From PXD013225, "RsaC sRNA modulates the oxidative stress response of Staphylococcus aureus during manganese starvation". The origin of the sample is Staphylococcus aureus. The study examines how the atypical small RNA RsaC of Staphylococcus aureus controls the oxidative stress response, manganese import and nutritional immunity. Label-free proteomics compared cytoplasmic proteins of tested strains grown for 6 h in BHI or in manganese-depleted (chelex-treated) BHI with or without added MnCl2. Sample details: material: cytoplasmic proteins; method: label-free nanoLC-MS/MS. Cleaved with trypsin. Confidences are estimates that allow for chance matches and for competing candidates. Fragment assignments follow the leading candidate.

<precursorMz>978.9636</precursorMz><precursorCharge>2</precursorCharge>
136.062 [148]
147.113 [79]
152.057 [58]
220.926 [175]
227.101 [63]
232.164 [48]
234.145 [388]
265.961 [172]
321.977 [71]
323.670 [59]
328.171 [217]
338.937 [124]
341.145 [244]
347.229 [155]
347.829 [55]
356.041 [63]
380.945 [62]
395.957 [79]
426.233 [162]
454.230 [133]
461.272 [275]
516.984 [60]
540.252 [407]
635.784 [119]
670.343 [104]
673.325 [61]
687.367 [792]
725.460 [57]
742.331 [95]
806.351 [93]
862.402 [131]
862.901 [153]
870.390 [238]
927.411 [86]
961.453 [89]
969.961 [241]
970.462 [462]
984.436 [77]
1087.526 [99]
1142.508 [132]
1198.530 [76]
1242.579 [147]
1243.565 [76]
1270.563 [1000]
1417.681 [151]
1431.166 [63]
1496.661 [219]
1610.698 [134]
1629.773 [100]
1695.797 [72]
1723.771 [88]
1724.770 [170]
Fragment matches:
y1: 147.113
y2: 234.145
y3: 347.229
y4: 461.272
y6: 687.367
y11: 1087.526
y14: 1417.681
y16: 1629.773
b4: 328.171
b6: 540.252
b8: 742.331
b9: 870.390
b10: 927.411
b11: 984.436
b13: 1142.508
b14: 1270.563
b14²⁺: 635.784
b16: 1496.661
b17: 1610.698
b18: 1723.771
b18²⁺: 862.402
y6-NH3: 670.343
a18: 1695.797
p-H2O²⁺: 969.961
p-NH3²⁺: 970.462
int PE: 227.101
int PEN: 341.145
int PENI: 454.230
b18²⁺+i: 862.901
b18+i: 1724.770
Interpretation: GGGRPDMAQGGGTQPENISK
Match probability: 99%
Mods: none
Formula: C78H129N27O30S
Error: +0.4 ppm
Share of listed intensity explained: 77%
Backbone bonds with an ion: 12 of 19
From protein: Alanine--tRNA ligase (alaS, P67010)
Location: 845-864
Organism: Staphylococcus aureus
Measured neutral mass: 1955.913 Da